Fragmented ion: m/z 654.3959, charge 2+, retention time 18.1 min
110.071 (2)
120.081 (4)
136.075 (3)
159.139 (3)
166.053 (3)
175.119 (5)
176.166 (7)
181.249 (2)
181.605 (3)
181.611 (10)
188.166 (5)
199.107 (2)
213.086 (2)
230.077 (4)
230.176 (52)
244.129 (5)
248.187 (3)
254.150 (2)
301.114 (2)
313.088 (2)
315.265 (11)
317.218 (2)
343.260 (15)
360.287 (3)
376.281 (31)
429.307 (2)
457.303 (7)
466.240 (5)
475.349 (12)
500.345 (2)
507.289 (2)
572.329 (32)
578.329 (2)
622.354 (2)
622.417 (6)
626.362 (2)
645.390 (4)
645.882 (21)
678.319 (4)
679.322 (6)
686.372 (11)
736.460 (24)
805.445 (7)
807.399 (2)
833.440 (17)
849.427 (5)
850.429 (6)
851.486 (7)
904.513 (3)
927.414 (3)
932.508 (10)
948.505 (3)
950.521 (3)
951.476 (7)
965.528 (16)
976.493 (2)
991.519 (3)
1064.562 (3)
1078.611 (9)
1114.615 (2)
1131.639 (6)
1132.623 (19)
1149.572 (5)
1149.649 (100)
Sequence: (+229.16)-LNDNFVK(+229.16)
Confidence: 0.99
Modifications: a TMT 6/10/11-plex tag on the N-terminus and a TMT 6/10/11-plex tag on K7; Molecular formula: C54[13C]8H100N12[15N]2O16; Monoisotopic mass: 1306.7651 Da; Share of listed intensity explained: 44%; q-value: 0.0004; Protein: Glyceraldehyde-3-phosphate dehydrogenase A (gapA, P0A9B4); Residues: 301-307; Observed mass: 1306.777 Da; Peptide ends: one end was not made by the enzyme
Fragment annotation:
ion	m/z
Imm-F	120.081
int ND	230.077
a1	315.265
b1	343.260
y1	376.281
a2	429.307
b2	457.303
y2	475.349
b3	572.329
y3	622.417
p-H2O²⁺	645.390
p-NH3²⁺	645.882
b4	686.372
y4	736.460
a5	805.445
b5	833.440
y5	851.486
a6	904.513
b6	932.508
y6-NH3	948.505
y6	965.528

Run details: This sample is of Escherichia coli origin. Recorded for this sample: strain: DH5-alpha; material: cell lysate digest; medium: LB broth. The protease here was trypsin. Instrument: Orbitrap Fusion; fragmentation: HCD.